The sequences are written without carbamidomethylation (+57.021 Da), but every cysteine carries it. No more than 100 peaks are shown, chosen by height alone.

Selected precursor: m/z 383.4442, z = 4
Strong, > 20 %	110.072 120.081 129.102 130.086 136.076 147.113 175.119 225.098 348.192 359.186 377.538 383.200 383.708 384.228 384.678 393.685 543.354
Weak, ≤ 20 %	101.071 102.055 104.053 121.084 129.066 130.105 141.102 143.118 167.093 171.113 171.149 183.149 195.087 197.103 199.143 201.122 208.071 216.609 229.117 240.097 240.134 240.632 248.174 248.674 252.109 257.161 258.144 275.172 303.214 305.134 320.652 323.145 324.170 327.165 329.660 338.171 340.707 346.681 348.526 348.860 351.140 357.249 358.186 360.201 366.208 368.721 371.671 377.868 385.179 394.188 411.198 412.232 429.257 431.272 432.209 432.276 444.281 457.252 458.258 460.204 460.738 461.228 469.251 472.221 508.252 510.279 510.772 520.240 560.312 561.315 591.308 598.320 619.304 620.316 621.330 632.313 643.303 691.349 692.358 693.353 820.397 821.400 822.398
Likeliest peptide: HNAHPTQIYGHQK
Conf.: very strong
Formula: C67H99N23O19; Precursor mass error: -0.7 ppm; Bond coverage: 10 of 12; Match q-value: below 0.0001; From protein: Chloride channel protein 1 (Clcn1, Q64347); Residues: 54-66; Organism: Mus musculus; Neutral mass: 1529.748 Da; Order not fixed by the main ion series: H1-N2, P5-T6
Assigned peaks: 129.102 y1-H2O, 110.072 imm. H, 136.076 imm. Y, 147.113 y1, 130.086 y1-NH3, 393.685 b7++, 469.251 y4, 323.145 b3, 460.204 b4, 101.071 imm. Q, 258.144 y2-NH3, 632.313 y5, 320.652 b6-H2O++, 305.134 b3-H2O, 252.109 b2, 432.209 a4, 257.161 y2-H2O, 329.660 b6++, 394.188 b7++ iso1, 130.105 y1-H2O iso1, 327.165 internal PTQ, 275.172 y2, 412.232 y3
Probably mixed in: SHVSPIK, 2+, precursor 384.22. Ions: 225.098 b2, 357.249 y3, 411.198 b4, 444.281 y4, 508.252 b5, 543.354 y5

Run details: The sample under study is from Mus musculus. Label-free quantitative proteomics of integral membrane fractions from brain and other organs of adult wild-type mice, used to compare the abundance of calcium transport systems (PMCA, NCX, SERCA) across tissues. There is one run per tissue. Sample conditions: genotype: wild type; material: skeletal muscle; extract: integral membrane fraction (carbonate-extracted); time: adult. The protease here was trypsin.